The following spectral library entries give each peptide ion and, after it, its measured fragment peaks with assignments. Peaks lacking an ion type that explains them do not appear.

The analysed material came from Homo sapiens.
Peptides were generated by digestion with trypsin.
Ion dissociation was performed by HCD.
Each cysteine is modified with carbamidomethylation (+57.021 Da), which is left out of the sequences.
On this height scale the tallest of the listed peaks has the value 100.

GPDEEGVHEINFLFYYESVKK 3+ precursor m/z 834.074
110.071 5 Imm-H
120.081 52 Imm-F
127.087 24 a2
129.102 23 y1-18
130.086 5 y1-17
136.076 24 Imm-Y
147.113 12 y1
155.082 18 b2
213.087 9 int. PD
233.165 14 int. FL-28
261.159 10 int. FL
262.118 9 int. NF
270.108 29 b3
275.208 23 y2
283.143 13 int. FY-28
293.114 5 int. YE
311.137 5 int. FY
374.275 4 y3
375.204 13 int. INF
399.150 13 b4
458.742 6 y7^2
461.307 21 y4
475.696 12 b9^2
532.279 5 y8^2
589.253 23 b11^2
590.351 20 y5
653.790 9 b12-18^2
654.280 17 b12-17^2
662.789 33 b12^2
719.339 15 b13^2
753.413 55 y6
821.340 10 b8
908.973 13 y14^2
909.474 20 y14^2 iso1
916.477 90 y7
950.379 5 b9
987.015 12 y16^2
1051.536 10 y17^2
1063.548 100 y8
1173.566 21 y19^2
1176.633 23 y9
1177.528 15 b11
1323.678 12 y10
1324.579 21 b12
Confidence in the match: firm